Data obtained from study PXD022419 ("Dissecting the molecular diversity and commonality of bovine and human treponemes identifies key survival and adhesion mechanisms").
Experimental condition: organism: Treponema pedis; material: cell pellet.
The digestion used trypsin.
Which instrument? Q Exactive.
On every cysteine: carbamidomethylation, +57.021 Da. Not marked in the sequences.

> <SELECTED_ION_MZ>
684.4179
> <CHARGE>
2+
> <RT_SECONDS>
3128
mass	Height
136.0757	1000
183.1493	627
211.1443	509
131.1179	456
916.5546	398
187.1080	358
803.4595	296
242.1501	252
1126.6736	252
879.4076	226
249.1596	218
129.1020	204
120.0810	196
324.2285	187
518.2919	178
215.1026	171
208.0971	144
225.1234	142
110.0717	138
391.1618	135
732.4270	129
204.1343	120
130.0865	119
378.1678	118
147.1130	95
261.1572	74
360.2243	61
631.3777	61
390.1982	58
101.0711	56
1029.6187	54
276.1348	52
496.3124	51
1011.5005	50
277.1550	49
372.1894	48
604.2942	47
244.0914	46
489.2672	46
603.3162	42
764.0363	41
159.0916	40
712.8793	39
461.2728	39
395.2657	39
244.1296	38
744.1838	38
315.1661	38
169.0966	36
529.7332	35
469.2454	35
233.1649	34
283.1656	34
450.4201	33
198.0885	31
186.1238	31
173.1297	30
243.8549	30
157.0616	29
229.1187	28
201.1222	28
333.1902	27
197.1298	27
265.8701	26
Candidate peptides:
1. LQPIIATLGTGVGK [0.99]
Modifications: none | Elemental formula: C62H110N16O18 | Calculated monoisotopic mass: 1366.8184 Da | Bonds covered: 11 of 13 | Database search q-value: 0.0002
Peak labels: 101.0711 imm(Q); 129.1020 y1-18; 130.0865 y1-17; 147.1130 y1; 186.1238 y2-18; 187.1080 y2-17; 204.1343 y2; 225.1234 b2-17; 242.1501 b2; 315.1661 internal-GTGV; 324.2285 internal-PII; 360.2243 y4; 395.2657 internal-PIIA; 461.2728 y5; 496.3124 internal-PIIAT; 518.2919 y6; 631.3777 y7; 732.4270 y8; 803.4595 y9; 916.5546 y10; 1029.6187 y11; 1126.6736 y12
Looks chimeric with: DVYIFQDVENK, charge 2, m/z 685.34; its peaks: 215.1026 b2; 261.1572 y2; 378.1678 b3; 390.1982 y3; 489.2672 y4; 604.2942 y5